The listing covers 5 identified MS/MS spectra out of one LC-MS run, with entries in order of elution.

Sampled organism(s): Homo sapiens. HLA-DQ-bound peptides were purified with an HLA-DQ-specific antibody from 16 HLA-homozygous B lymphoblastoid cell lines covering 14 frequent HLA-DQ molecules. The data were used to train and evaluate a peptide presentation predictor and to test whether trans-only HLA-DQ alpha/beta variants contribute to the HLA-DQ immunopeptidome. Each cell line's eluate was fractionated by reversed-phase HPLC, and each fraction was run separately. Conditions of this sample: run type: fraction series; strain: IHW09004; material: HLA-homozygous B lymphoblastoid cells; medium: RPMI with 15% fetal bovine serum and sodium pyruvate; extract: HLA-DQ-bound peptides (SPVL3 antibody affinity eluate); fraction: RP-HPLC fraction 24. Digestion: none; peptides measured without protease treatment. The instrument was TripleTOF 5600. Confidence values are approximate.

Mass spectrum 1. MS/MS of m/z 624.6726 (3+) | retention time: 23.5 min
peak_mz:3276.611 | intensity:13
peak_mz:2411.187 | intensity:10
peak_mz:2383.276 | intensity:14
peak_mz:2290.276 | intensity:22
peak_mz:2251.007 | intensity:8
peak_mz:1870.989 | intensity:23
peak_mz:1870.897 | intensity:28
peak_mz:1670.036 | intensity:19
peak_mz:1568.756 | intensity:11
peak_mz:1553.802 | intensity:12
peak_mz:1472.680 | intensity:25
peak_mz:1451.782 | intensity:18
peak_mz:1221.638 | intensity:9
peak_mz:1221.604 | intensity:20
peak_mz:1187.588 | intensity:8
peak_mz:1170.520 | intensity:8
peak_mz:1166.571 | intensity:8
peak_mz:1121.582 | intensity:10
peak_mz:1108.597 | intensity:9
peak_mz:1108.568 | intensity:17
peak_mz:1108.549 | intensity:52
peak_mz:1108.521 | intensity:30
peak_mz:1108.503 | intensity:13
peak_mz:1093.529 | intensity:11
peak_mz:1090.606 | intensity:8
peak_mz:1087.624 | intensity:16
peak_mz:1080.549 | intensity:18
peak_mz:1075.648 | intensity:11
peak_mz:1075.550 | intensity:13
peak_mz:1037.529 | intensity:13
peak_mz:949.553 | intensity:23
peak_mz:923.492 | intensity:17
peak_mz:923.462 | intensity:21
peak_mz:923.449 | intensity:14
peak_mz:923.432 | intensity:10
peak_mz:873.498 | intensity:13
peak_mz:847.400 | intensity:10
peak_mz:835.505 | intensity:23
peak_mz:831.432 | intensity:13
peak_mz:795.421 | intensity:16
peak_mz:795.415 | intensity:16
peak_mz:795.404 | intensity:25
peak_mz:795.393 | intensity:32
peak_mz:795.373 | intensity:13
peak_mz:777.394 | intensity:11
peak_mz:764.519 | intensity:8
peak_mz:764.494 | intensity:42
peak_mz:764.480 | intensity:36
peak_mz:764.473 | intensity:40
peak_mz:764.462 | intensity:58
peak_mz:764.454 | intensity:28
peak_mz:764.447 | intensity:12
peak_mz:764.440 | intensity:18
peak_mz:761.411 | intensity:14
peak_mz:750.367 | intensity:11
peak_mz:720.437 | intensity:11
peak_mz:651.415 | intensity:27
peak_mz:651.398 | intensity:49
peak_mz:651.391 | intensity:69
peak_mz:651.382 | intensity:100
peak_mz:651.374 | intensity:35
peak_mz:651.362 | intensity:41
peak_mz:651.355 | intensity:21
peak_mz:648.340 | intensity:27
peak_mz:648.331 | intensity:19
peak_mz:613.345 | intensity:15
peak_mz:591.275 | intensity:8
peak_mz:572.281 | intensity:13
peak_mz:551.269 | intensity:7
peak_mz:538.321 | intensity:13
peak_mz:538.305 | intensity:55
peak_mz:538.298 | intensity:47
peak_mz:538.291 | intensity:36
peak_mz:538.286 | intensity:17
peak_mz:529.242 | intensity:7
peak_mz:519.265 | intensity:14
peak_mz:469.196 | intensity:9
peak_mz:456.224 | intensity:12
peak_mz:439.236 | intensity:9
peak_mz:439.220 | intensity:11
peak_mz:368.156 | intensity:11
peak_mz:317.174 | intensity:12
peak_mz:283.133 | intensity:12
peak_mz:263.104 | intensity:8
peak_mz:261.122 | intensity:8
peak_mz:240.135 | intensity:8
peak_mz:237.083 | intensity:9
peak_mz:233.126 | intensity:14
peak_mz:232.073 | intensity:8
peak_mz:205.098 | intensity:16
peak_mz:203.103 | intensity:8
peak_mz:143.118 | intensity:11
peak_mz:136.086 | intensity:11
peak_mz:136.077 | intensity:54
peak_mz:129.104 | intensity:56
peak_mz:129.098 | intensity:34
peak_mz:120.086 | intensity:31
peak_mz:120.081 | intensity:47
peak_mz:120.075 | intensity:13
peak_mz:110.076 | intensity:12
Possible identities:
1) KLGEYGFQNALIVRYT - very high
Annotated peaks: 283.13 is y2; 439.24 is y3; 538.30 is y4; 651.38 is y5; 764.46 is y6; 835.51 is y7; 949.55 is y8; 648.33 is b6; 795.40 is b7; 923.46 is b8; 1037.53 is b9; 519.27 is b9++; 1108.55 is b10; 1221.64 is b11; 795.42 is b14++; 777.39 is b7-H2O; 1080.55 is a10; 368.16 is int. YGF; 120.08 is imm(F); 136.08 is imm(Y)

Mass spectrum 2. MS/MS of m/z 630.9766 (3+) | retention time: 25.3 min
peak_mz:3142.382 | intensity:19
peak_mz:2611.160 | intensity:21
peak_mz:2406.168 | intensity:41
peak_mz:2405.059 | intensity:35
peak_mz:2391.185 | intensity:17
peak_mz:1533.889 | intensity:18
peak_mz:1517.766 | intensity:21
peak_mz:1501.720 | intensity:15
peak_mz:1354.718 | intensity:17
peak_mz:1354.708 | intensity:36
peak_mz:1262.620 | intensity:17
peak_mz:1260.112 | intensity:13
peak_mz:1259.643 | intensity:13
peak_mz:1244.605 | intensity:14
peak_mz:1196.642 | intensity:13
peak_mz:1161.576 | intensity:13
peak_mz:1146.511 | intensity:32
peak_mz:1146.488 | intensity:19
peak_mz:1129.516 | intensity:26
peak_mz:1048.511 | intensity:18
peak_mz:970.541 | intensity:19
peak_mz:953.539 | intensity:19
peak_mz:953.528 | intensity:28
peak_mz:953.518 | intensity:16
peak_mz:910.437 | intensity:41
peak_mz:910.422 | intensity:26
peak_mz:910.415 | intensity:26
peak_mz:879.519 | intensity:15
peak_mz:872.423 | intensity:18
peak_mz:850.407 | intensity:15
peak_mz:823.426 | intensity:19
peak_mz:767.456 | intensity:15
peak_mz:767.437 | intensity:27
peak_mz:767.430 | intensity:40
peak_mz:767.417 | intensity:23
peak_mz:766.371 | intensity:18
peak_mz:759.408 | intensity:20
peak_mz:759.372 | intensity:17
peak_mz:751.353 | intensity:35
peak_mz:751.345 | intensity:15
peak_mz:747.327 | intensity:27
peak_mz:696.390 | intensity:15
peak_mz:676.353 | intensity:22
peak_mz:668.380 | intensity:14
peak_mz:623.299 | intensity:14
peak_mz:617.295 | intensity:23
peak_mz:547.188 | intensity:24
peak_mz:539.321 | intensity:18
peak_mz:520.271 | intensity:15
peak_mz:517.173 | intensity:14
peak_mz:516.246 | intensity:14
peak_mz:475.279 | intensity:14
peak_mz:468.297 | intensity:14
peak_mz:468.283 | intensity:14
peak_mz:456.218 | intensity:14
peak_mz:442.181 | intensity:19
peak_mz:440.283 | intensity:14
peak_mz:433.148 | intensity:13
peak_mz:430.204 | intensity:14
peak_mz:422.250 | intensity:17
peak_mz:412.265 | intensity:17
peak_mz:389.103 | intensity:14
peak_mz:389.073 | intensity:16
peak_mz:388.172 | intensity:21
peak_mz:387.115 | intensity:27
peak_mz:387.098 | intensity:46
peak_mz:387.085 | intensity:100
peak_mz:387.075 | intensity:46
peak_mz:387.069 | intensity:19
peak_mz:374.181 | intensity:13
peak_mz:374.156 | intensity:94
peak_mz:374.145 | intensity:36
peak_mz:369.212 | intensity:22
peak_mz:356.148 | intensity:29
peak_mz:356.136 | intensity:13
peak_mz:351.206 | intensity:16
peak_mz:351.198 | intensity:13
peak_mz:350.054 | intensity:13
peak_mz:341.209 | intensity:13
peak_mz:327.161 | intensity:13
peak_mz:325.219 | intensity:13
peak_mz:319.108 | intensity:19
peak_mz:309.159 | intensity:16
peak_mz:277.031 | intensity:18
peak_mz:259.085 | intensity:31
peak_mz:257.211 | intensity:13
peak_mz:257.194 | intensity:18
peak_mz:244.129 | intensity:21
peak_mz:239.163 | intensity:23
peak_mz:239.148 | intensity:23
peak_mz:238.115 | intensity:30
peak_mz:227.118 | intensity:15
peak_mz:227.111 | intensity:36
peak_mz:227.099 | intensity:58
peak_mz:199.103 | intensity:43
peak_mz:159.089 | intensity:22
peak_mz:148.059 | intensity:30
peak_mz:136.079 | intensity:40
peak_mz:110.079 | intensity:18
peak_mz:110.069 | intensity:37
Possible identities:
1) APGTIVEVWKDSAYPEE - very high
Annotated peaks: 148.06 is y1; 374.16 is y3; 910.44 is y16++; 327.16 is b4; 539.32 is b6; 668.38 is b7; 767.43 is b8; 953.52 is b9; 1196.64 is b11; 1354.71 is b13; 1517.77 is b14; 759.37 is b14++; 872.42 is b16++; 259.09 is y2-H2O; 356.15 is y3-H2O; 309.16 is b4-H2O; 422.25 is b5-H2O; 369.21 is int. PGTI; 430.20 is int. WKD; 468.28 is int. PGTIV; 159.09 is imm(W)

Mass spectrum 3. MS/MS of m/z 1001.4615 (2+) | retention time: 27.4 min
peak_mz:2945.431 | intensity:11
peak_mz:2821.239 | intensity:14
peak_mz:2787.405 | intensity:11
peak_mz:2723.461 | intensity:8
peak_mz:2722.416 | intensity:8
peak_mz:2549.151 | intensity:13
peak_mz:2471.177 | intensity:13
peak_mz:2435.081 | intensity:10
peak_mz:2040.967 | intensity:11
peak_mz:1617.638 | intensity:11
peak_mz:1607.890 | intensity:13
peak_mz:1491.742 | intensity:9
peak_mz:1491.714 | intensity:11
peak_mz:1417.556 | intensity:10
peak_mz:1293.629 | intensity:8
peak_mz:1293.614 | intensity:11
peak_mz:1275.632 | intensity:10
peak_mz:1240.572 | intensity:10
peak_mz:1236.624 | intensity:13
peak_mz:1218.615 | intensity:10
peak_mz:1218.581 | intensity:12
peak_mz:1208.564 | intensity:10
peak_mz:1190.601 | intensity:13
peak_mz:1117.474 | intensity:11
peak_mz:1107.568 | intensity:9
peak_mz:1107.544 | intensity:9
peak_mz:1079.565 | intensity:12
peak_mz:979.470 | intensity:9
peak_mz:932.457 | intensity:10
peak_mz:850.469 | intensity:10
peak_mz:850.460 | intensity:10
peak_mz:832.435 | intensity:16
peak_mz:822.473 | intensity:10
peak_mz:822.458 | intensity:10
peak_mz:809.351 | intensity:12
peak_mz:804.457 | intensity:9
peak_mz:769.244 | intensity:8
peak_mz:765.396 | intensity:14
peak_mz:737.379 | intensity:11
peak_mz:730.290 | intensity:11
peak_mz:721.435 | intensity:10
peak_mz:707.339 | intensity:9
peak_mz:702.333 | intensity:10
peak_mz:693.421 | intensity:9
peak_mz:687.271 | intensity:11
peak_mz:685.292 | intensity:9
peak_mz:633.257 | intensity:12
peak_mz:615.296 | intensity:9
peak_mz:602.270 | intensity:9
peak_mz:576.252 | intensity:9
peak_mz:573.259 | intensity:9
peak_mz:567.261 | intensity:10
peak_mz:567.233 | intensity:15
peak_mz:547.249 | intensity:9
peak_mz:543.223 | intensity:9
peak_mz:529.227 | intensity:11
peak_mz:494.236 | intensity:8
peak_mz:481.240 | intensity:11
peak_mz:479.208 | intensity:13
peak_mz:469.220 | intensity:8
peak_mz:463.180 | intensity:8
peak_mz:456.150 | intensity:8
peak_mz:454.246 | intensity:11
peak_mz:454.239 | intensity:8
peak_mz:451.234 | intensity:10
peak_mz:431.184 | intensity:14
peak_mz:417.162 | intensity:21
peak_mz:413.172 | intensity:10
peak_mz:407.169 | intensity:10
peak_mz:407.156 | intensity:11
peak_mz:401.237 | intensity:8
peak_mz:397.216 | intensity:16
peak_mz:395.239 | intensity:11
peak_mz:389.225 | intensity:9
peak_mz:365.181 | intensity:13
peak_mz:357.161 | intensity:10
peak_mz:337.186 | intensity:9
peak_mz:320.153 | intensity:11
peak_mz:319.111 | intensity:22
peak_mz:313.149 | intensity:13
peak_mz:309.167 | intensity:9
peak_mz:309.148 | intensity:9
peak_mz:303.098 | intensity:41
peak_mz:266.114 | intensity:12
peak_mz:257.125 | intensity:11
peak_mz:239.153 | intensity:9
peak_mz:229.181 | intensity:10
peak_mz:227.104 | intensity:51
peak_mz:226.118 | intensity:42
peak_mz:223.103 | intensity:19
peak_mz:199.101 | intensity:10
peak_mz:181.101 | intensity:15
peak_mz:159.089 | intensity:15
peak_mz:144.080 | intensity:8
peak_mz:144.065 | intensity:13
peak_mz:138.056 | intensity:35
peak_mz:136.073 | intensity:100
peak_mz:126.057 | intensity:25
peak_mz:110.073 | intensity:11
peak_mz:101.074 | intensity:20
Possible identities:
1) EPRAPWIEQEGPEYWD - very high
Annotated peaks: 227.10 is b2; 454.24 is b4; 737.38 is b6; 850.46 is b7; 1107.57 is b9; 1236.62 is b10; 1293.63 is b11; 1218.58 is b10-H2O; 1275.63 is b11-H2O; 822.47 is a7; 1079.57 is a9; 413.17 is int. EGPE; 576.25 is int. PEYW; 101.07 is imm(Q); 136.07 is imm(Y); 159.09 is imm(W)

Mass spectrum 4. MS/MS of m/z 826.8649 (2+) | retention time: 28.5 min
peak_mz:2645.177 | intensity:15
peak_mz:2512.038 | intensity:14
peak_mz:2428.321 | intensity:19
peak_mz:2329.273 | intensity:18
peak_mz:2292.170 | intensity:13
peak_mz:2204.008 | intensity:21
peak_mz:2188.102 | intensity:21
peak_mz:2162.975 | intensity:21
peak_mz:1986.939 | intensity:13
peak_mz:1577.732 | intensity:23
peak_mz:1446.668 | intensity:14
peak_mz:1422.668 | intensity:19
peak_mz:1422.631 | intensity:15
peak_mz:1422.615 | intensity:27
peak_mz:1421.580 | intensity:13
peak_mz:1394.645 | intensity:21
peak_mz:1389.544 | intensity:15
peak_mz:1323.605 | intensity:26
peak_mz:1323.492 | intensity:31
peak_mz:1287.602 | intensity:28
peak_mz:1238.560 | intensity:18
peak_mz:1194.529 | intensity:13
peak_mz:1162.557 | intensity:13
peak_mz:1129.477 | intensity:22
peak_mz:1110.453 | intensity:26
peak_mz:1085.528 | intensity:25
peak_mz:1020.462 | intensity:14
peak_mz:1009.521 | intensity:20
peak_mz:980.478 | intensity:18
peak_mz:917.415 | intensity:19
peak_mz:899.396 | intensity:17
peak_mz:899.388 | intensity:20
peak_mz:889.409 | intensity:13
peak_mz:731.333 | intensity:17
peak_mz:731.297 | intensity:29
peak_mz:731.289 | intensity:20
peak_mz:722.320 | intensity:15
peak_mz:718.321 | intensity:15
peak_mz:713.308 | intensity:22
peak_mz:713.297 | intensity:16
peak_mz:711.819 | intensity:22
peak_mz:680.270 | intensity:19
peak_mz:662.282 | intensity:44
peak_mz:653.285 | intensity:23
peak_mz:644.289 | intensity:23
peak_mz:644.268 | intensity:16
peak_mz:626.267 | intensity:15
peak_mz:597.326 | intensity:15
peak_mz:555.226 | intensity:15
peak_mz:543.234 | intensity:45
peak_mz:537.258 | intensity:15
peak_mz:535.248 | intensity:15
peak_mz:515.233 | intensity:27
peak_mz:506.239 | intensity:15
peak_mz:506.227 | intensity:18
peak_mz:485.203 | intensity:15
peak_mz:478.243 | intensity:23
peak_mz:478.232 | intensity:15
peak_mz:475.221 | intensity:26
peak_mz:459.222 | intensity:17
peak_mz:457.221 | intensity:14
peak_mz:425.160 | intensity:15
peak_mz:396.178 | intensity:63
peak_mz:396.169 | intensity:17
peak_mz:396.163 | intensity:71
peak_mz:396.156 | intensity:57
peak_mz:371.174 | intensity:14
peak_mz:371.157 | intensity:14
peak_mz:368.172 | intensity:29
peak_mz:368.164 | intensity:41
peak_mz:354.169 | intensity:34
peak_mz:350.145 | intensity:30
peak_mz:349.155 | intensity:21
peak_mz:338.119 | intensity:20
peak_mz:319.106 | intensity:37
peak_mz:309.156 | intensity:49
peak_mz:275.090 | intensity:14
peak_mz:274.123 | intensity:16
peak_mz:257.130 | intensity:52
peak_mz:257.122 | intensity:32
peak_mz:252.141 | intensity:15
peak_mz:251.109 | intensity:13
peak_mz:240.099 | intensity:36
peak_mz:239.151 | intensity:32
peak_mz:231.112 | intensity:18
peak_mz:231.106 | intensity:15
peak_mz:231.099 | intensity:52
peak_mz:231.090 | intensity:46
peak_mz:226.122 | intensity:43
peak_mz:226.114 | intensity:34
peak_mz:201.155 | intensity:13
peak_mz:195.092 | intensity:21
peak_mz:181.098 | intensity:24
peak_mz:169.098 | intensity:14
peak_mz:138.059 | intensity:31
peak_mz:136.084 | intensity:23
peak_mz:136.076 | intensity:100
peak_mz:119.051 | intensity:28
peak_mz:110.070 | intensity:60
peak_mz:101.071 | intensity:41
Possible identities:
1) [Gln->pyro-Glu]-QFHFTSWPDHGVPD - very high
Annotated peaks: 231.10 is y2; 1110.45 is y10; 1394.65 is y12; 396.17 is b3; 543.23 is b4; 644.29 is b5; 731.30 is b6; 917.42 is b7; 1129.48 is b9; 1323.61 is b11; 662.28 is b11++; 1422.62 is b12; 711.82 is b12++; 506.24 is y5-H2O; 718.32 is y7-H2O; 626.27 is b5-H2O; 713.31 is b6-H2O; 899.39 is b7-H2O; 653.29 is b11-H2O++; 231.11 is a2; 368.17 is a3; 889.41 is a7; 350.15 is int. PDH; 371.17 is int. SWP; 101.07 is imm(Q); 110.07 is imm(H)

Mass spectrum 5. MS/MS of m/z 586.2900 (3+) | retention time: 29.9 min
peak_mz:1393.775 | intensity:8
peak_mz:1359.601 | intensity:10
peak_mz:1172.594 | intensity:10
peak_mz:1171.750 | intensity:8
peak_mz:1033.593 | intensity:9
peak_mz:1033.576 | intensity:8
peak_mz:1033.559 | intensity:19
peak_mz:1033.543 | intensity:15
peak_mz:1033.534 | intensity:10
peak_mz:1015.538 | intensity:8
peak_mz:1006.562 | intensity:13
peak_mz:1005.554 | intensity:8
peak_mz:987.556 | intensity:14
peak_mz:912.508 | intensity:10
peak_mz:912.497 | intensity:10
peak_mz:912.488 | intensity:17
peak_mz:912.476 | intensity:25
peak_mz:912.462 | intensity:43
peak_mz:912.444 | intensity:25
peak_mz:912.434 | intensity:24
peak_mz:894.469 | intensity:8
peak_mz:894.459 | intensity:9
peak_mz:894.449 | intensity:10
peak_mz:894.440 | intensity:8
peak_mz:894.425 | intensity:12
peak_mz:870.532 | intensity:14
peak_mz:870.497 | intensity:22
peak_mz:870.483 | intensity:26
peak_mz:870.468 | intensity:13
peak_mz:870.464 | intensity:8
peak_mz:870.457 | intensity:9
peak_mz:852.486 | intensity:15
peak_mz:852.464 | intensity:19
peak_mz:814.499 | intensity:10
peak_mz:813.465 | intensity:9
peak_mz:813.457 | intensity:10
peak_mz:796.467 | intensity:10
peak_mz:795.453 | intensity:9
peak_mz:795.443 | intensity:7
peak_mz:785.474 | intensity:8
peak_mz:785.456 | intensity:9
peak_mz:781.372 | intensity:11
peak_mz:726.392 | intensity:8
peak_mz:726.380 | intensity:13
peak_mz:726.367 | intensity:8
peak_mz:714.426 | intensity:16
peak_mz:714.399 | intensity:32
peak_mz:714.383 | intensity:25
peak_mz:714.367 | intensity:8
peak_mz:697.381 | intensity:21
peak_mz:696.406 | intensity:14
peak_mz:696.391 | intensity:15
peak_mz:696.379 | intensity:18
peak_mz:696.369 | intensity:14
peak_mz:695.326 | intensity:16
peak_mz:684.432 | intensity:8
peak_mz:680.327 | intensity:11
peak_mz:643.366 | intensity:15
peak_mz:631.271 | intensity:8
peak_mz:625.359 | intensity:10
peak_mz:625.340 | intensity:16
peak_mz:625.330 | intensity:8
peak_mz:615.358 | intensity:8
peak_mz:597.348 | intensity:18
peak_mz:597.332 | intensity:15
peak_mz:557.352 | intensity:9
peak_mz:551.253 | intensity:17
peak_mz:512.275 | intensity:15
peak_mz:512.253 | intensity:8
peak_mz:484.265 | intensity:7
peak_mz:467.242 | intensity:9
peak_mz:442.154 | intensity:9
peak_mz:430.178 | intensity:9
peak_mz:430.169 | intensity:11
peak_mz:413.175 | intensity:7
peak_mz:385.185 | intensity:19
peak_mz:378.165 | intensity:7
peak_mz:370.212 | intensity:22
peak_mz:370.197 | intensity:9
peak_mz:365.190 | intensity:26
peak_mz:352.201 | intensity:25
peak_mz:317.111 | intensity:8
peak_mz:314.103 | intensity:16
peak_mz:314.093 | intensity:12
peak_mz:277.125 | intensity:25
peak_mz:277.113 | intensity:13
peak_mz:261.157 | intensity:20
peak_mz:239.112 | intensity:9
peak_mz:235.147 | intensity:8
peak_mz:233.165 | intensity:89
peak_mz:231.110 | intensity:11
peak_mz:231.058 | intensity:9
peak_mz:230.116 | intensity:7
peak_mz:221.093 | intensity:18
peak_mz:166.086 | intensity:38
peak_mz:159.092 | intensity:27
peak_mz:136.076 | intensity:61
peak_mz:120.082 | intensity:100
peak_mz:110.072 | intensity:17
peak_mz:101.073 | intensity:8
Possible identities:
1) EPRFIAVGYVDDTQF - high
Annotated peaks: 166.09 is y1; 643.37 is b5; 714.40 is b6; 813.47 is b7; 870.48 is b8; 1033.54 is b9; 277.11 is y2-NH3; 378.17 is y3-NH3; 365.19 is b3-H2O; 512.25 is b4-H2O; 625.34 is b5-H2O; 696.38 is b6-H2O; 697.38 is b6-NH3; 795.45 is b7-H2O; 852.46 is b8-H2O; 1015.54 is b9-H2O; 615.36 is a5; 785.47 is a7; 1005.55 is a9; 101.07 is imm(Q); 120.08 is imm(F); 136.08 is imm(Y)